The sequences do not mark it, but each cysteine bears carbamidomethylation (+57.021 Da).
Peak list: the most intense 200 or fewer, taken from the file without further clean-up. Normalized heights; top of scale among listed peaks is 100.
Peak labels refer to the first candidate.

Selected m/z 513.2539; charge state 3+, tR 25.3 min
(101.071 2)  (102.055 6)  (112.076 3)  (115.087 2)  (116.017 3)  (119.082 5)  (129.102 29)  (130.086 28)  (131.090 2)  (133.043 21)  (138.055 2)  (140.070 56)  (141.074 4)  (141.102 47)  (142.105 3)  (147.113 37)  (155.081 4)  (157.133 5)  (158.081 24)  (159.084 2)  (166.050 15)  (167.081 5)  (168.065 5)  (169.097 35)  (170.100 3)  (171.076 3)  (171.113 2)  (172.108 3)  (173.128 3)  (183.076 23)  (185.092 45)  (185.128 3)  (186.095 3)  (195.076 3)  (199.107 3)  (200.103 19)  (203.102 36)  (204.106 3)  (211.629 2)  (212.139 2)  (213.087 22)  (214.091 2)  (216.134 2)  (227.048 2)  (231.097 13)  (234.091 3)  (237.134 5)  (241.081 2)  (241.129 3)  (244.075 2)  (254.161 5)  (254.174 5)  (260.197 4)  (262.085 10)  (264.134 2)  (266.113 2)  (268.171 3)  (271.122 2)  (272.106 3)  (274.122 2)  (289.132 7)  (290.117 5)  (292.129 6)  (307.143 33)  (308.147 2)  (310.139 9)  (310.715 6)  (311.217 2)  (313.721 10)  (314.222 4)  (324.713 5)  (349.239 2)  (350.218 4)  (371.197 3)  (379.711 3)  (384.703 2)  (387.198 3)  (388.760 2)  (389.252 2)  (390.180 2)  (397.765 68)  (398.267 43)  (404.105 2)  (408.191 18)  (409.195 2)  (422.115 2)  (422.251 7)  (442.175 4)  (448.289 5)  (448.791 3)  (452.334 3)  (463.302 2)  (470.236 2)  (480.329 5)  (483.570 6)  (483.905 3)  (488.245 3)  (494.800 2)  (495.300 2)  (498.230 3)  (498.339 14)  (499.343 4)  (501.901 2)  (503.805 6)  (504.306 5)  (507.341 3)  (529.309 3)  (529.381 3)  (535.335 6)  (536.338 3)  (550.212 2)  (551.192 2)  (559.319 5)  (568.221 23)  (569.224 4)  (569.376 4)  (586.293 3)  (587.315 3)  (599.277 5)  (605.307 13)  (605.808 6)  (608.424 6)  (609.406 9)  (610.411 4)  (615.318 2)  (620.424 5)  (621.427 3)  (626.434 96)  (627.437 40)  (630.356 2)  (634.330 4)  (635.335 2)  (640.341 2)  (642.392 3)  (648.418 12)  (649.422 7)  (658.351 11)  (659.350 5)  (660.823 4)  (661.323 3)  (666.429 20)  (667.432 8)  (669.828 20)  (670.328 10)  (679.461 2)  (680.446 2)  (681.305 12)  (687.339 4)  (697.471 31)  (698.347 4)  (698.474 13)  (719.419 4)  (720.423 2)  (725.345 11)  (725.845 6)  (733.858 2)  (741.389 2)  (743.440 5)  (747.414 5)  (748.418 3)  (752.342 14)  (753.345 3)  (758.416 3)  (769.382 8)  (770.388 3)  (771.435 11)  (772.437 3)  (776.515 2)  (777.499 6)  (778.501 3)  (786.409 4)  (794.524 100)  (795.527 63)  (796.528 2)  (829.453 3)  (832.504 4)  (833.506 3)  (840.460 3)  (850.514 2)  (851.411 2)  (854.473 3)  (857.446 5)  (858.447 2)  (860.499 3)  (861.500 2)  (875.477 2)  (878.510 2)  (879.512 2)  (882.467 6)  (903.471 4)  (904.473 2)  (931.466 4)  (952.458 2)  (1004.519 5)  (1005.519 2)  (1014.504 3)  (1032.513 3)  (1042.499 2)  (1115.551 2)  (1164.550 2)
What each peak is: 147.113 y1 | 307.143 y2 | 408.191 y3 | 568.221 y4 | 681.305 y5 | 752.342 y6 | 851.411 y7 | 952.458 y8 | 605.307 y10^2 | 669.828 y11^2 | 733.858 y12^2 | 200.103 b2 | 586.293 b5 | 687.339 b6 | 786.409 b7 | 857.446 b8 | 129.102 y1-H2O | 130.086 y1-NH3 | 289.132 y2-H2O | 290.117 y2-NH3 | 390.180 y3-H2O | 550.212 y4-H2O | 551.192 y4-NH3 | 660.823 y11-H2O^2 | 725.345 y12-NH3^2 | 183.076 b2-NH3 | 769.382 b7-NH3 | 384.703 b7-H2O^2 | 172.108 a2 | 659.350 a6 | 758.416 a7 | 829.453 a8 | 387.198 int. ETR | 404.105 int. CTC-H2O | 422.115 int. CTC | 488.245 int. ETRT | 101.071 Imm-Q | 102.055 Imm-E | 133.043 Imm-C(cam) | 131.090 y1-NH3 isotope | 308.147 y2 isotope | 409.195 y3 isotope | 569.224 y4 isotope | 605.808 y10^2 isotope | 661.323 y11-H2O^2 isotope | 670.328 y11^2 isotope | 725.845 y12-NH3^2 isotope | 753.345 y6 isotope | 770.388 b7-NH3 isotope | 858.447 b8 isotope
Peptide candidates:
* AQETRTVALCTCK, very high, 99%
Modifications: only the fixed ones; Molecular formula: C61H108N20O22S2; Monoisotopic mass: 1536.7388 Da; Intensity explained: 25%; Cleavages seen: 11 of 12; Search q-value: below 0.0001; From protein: CDGSH iron-sulfur domain-containing protein 3, mitochondrial (Cisd3, B1AR13); Position in protein: 99-111; Residues the ladder does not order: T4-R5
Probably co-isolated: ETPAPRIIK [z=2] - 231.097 b2 | 260.197 y2 | 529.381 y4 | 626.434 y5 | 697.471 y6 | 794.524 y7 | 878.510 b8

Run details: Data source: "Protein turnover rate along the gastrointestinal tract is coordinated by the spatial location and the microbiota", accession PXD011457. This one is from Mus musculus. Recorded for this sample: fraction: SAX fraction pH 11. Proteolysis: trypsin. Fragmentation used: HCD.